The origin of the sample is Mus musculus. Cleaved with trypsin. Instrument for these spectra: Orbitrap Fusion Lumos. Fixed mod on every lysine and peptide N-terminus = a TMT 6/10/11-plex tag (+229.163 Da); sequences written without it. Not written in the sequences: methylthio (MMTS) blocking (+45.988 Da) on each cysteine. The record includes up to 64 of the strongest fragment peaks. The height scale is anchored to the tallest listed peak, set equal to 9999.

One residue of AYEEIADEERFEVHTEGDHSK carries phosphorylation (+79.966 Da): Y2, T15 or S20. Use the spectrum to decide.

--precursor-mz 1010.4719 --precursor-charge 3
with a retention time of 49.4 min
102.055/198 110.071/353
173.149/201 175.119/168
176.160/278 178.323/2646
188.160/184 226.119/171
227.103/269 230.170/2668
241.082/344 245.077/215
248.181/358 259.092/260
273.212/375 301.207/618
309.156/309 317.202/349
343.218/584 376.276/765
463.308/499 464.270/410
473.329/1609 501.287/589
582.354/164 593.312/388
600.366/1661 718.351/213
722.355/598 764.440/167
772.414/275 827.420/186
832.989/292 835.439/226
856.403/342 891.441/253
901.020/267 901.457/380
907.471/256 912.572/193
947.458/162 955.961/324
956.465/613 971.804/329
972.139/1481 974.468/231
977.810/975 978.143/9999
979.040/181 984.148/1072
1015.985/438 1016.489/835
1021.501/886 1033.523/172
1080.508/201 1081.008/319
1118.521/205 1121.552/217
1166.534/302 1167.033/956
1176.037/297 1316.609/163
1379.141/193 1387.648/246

Modification at T15 explains y(2) at 463.308, y(3) at 600.366 and y(6) at 901.457; modification at S20 does not. The assignment to T15 agrees with b(2) at 464.270, b(4) at 722.355 and b(7) at 1021.501, while the assignment to Y2 does not. Site assignment: T15 (AYEEIADEERFEVHT[Phospho]EGDHSK).

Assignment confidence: 0.99
Assignments: E immonium 102.055 | H immonium 110.071 | whole tag 230.170 | a(1) 273.212 | b(1) 301.207 | y(1) 376.276 | y(2) 463.308 | b(2) 464.270 | y(3)-H2O 582.354 | b(3) 593.312 | y(3) 600.366 | b(10)(2+) 718.351 | b(4) 722.355 | y(5) 772.414 | b(5) 835.439 | b(12)(2+) 856.403 | y(13)-H3PO4(2+) 891.441 | y(6) 901.457 | y(14)-H3PO4(2+) 955.961 | y(14)-H3PO4(2+) iso1 956.465 | b(14)(2+) 974.468 | precursor-H3PO4(3+) 977.810 | b(15)-H3PO4(2+) 1015.985 | b(15)-H3PO4(2+) iso1 1016.489 | b(7) 1021.501 | b(16)-H3PO4(2+) 1080.508 | b(16)-H3PO4(2+) iso1 1081.008 | y(8)-H3PO4 1121.552 | b(18)-H3PO4(2+) 1166.534